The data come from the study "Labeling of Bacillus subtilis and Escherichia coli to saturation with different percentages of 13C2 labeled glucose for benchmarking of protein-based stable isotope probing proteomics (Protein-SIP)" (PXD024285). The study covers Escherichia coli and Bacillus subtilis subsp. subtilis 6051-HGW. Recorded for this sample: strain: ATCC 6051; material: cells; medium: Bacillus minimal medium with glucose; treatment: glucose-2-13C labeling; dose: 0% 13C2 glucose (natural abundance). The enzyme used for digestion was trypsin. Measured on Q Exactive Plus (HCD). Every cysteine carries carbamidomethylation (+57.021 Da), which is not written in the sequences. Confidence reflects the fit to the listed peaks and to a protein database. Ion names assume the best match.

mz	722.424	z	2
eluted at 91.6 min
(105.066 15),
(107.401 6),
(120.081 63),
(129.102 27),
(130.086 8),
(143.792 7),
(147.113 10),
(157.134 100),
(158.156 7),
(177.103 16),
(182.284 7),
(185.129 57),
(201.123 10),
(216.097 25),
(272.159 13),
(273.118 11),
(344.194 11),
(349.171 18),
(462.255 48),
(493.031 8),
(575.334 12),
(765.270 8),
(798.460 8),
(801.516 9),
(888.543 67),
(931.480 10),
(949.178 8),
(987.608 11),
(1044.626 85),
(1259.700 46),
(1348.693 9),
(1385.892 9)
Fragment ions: 147.113 y1 +K, 349.171 y3 +SD, 462.255 y4 +L, 575.334 y5 +I, 801.516 y7 +LL, 888.543 y8 +S, 987.608 y9 +V, 1044.626 y10 +G, 1259.700 y12 +SQ, 185.129 b2 +AI, 272.159 b3 +S, 129.102 y1-H2O, 130.086 y1-NH3, 157.134 a2, 201.123 internal IS, 216.097 internal SQ, 273.118 internal SQG
Possible peptides:
  AISQGVSLLILSDK, 0.99
Modifications: none; Matched intensity: 74%; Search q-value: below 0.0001; Organism: Bacillus subtilis; Residues whose order the peaks leave open: A1-I2, S12-D13